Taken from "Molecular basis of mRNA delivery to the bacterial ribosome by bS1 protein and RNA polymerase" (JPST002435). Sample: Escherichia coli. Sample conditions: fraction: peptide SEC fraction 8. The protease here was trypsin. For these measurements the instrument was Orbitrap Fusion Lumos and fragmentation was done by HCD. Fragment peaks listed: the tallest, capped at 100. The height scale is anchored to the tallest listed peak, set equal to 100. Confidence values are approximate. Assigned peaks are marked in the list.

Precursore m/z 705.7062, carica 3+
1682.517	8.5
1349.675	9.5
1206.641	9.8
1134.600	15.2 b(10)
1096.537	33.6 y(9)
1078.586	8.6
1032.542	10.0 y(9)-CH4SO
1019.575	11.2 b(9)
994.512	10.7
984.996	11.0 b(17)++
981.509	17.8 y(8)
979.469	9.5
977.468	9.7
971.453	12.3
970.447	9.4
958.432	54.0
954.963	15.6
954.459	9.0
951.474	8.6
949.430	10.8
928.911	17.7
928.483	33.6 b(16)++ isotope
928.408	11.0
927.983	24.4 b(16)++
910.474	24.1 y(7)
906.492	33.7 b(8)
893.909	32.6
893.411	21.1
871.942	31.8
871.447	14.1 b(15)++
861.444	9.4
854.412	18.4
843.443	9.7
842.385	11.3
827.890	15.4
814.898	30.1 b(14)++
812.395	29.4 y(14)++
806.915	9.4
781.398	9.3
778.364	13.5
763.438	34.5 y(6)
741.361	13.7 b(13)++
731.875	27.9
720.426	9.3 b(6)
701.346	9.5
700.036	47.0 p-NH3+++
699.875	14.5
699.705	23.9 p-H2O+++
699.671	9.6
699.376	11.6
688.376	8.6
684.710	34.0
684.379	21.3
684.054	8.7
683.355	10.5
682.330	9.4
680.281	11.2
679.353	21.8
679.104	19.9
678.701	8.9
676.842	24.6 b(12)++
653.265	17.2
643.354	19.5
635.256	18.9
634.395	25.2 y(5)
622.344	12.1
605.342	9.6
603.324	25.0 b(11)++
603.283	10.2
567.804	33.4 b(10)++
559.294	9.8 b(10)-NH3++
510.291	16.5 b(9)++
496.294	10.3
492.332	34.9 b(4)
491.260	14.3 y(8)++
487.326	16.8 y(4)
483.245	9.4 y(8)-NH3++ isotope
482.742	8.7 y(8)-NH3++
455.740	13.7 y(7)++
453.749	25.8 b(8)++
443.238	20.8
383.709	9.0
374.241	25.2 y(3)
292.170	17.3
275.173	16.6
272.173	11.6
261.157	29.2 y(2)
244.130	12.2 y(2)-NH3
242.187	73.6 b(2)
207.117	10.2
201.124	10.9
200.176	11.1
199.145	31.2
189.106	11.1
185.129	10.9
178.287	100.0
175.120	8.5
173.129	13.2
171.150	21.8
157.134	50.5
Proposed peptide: KIIHPMGEIDAM(ox)EFLINK
P(correct): 0.99
Close rivals: none
Monoisotopic mass: 2114.0904 Da
Precursor error: +3.0 ppm
Matched intensity: 43%
Backbone bonds with an ion: 13 of 17
Species: Escherichia coli
Observed mass: 2114.097 Da
Stretches of unproven order: K1-I2, I3-H4, P5-M6, G7-E8